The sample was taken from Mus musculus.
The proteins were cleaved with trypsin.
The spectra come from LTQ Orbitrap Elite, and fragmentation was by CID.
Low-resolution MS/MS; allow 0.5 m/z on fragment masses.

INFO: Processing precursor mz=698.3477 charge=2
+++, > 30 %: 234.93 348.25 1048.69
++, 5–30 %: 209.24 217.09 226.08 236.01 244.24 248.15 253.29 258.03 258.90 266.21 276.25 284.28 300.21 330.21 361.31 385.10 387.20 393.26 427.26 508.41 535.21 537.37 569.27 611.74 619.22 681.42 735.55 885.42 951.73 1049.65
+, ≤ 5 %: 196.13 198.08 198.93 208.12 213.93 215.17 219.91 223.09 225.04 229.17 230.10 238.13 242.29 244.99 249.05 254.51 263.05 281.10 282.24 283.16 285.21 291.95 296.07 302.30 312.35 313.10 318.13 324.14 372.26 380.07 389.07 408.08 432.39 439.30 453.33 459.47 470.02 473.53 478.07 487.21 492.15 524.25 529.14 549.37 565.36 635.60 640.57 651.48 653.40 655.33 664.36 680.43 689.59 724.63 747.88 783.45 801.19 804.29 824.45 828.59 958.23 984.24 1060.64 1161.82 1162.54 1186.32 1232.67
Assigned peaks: y2 +TK at 248.15 | y3 +I at 361.31 | y10 at 1048.69 | b2 +M(ox)S at 234.93 | b3 +I at 348.25 | b2-H2O at 217.09 | b3-H2O at 330.21 | b4-H2O at 427.26 | y10 isotope at 1049.65
Leading candidate: M(ox)SIPM(ox)DGTAVITK, probability 98%
Modified residues: oxidation on M1 and oxidation on M5
Monoisotopic mass: 1394.6785 Da
Explained intensity: 39%
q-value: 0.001
Protein's organism: Mus musculus
Order not fixed by the main ion series: M1-S2, P4-V10, T12-K13